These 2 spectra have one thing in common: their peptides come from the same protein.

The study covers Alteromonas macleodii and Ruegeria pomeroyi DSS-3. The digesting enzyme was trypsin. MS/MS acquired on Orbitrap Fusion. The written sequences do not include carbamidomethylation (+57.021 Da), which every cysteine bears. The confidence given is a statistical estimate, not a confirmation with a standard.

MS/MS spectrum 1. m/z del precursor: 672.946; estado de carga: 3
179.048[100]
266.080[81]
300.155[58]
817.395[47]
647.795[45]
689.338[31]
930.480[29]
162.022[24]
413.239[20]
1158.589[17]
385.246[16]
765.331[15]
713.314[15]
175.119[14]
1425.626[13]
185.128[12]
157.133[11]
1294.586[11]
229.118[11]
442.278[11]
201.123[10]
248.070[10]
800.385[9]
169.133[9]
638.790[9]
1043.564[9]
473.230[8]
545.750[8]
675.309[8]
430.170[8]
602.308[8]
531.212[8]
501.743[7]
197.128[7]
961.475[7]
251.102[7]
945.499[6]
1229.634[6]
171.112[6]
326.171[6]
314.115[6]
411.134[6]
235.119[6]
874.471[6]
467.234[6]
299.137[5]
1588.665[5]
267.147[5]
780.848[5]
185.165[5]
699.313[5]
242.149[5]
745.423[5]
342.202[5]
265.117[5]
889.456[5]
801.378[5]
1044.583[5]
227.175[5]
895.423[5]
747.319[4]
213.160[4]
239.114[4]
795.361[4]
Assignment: YEHTPHPVEFGMYYSC, 99%
Peak identities:
179.048[100] "y1"
266.080[81] "y2"
300.155[58] "unassigned"
817.395[47] "unassigned"
647.795[45] "b11++"
689.338[31] "unassigned"
930.480[29] "unassigned"
162.022[24] "unassigned"
413.239[20] "unassigned"
1158.589[17] "unassigned"
385.246[16] "unassigned"
765.331[15] "b6"
713.314[15] "b12++"
175.119[14] "unassigned"
1425.626[13] "b12"
185.128[12] "unassigned"
157.133[11] "unassigned"
1294.586[11] "b11"
229.118[11] "unassigned"
442.278[11] "unassigned"
201.123[10] "unassigned"
248.070[10] "y2-H2O"
800.385[9] "unassigned"
169.133[9] "unassigned"
638.790[9] "b11-H2O++"
1043.564[9] "unassigned"
473.230[8] "unassigned"
545.750[8] "b9++"
675.309[8] "unassigned"
430.170[8] "b3"
602.308[8] "unassigned"
531.212[8] "b4"
501.743[7] "unassigned"
197.128[7] "unassigned"
961.475[7] "unassigned"
251.102[7] "unassigned"
945.499[6] "unassigned"
1229.634[6] "unassigned"
171.112[6] "unassigned"
326.171[6] "int(PVE)"
314.115[6] "unassigned"
411.134[6] "y3-H2O"
235.119[6] "unassigned"
874.471[6] "unassigned"
467.234[6] "unassigned"
299.137[5] "unassigned"
1588.665[5] "unassigned"
267.147[5] "unassigned"
780.848[5] "unassigned"
185.165[5] "unassigned"
699.313[5] "unassigned"
242.149[5] "unassigned"
745.423[5] "unassigned"
342.202[5] "unassigned"
265.117[5] "a2"
889.456[5] "unassigned"
801.378[5] "unassigned"
1044.583[5] "unassigned"
227.175[5] "unassigned"
895.423[5] "unassigned"
747.319[4] "b6-H2O"
213.160[4] "unassigned"
239.114[4] "unassigned"
795.361[4] "unassigned"

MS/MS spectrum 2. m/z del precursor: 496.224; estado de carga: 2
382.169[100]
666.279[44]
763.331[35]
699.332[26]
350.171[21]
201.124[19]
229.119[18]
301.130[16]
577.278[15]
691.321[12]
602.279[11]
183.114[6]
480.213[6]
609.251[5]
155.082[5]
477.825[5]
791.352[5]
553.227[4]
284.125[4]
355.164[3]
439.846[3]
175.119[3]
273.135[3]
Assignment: IDPGEAM[Oxidation]DK, 99%
Peak identities:
382.169[100] "y7++"
666.279[44] "y6"
763.331[35] "y7"
699.332[26] "y7-CH4SO"
350.171[21] "y7-CH4SO++"
201.124[19] "a2"
229.119[18] "b2"
301.130[16] "unassigned"
577.278[15] "unassigned"
691.321[12] "unassigned"
602.279[11] "y6-CH4SO"
183.114[6] "unassigned"
480.213[6] "y4"
609.251[5] "y5"
155.082[5] "int(PG)"
477.825[5] "unassigned"
791.352[5] "unassigned"
553.227[4] "unassigned"
284.125[4] "int(PGE)"
355.164[3] "int(PGEA)"
439.846[3] "unassigned"
175.119[3] "unassigned"
273.135[3] "unassigned"

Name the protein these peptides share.
Glutamine synthetase (glnA, Q5LR37, Ruegeria pomeroyi).

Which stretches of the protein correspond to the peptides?
IDPGEAMDK (386-394), YEHTPHPVEFGMYYSC (453-468).

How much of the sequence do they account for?
5% of the sequence (25 out of 468 residues).